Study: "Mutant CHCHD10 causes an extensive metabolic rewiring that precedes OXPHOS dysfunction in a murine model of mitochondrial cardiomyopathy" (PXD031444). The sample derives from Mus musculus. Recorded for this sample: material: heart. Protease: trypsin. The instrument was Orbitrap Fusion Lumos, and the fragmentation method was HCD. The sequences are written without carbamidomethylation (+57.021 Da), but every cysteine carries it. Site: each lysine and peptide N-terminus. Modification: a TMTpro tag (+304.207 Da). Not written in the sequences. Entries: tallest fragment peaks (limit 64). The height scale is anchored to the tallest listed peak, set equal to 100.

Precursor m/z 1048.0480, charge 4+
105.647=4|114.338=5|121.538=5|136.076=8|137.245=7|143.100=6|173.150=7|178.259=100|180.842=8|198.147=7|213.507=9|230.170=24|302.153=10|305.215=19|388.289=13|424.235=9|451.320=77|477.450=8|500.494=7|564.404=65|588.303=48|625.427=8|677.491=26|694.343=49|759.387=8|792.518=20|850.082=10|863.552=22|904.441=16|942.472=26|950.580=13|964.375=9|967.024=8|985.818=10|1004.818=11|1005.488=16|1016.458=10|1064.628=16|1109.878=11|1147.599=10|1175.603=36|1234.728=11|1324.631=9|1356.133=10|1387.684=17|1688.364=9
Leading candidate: QREEQAEPDGTED[Dehydrated]ADKSAYLMGLNSADLLK [speculative]; QREEQAEPDGTEDAD[Dehydrated]KSAYLMGLNSADLLK [speculative]; QREEQAEPDGTEDADKS[Dehydrated]AYLMGLNSADLLK [speculative]; QREEQAEPDGTE[Dehydrated]DADKSAYLMGLNSADLLK [speculative]
Ions assigned for the leading candidate:
105.647=4 = unassigned|114.338=5 = unassigned|121.538=5 = unassigned|136.076=8 = immonium Y|137.245=7 = unassigned|143.100=6 = unassigned|173.150=7 = unassigned|178.259=100 = unassigned|180.842=8 = unassigned|198.147=7 = unassigned|213.507=9 = unassigned|230.170=24 = unassigned|302.153=10 = int. LMG|305.215=19 = intact tag|388.289=13 = unassigned|424.235=9 = b4²⁺|451.320=77 = y1|477.450=8 = unassigned|500.494=7 = unassigned|564.404=65 = y2|588.303=48 = b7²⁺|625.427=8 = unassigned|677.491=26 = y3|694.343=49 = b9²⁺|759.387=8 = unassigned|792.518=20 = y4|850.082=10 = b18³⁺|863.552=22 = y5|904.441=16 = b19³⁺|942.472=26 = unassigned|950.580=13 = y6|964.375=9 = unassigned|967.024=8 = unassigned|985.818=10 = b21³⁺|1004.818=11 = b22³⁺|1005.488=16 = unassigned|1016.458=10 = unassigned|1064.628=16 = y7|1109.878=11 = unassigned|1147.599=10 = a7|1175.603=36 = b7|1234.728=11 = y9|1324.631=9 = unassigned|1356.133=10 = unassigned|1387.684=17 = b9|1688.364=9 = unassigned